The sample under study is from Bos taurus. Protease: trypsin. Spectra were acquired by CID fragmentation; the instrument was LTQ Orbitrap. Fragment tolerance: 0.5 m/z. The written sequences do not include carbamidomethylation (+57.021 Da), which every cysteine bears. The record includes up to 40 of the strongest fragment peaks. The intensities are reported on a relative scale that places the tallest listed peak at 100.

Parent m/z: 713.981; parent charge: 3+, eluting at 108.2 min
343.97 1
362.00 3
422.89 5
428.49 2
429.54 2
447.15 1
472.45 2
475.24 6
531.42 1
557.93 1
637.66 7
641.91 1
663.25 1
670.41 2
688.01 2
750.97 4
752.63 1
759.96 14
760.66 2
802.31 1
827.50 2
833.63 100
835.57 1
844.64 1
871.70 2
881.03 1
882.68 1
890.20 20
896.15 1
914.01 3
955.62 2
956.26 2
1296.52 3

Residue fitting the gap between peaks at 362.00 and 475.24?
The match is leucine or isoleucine (L/I): gap 113.24, residue mass 113.08.

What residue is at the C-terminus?
R, arginine.

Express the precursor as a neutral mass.
Mass (neutral) 2138.921 Da, computed as (m/z − 1.00728) × 3.

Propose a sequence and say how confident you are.
DDMIFEDCGNVPSELKDR (confidence 90%)

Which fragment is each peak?
b3+ at 362.00 | y7++ at 422.89 | y8++ at 472.45 | b4+ at 475.24 | y13-H2O++ at 750.97 | y13++ at 759.96 | y14++ at 833.63 | y15++ at 890.20 | y16++ at 955.62 | b11+ at 1296.52

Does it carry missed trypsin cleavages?
Cleavage did not occur after K16; the total is 1.

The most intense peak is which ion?
You are looking at y14++ at m/z 833.63, which corresponds to the last 14 residues (FEDCGNVPSELKDR), charge 2+.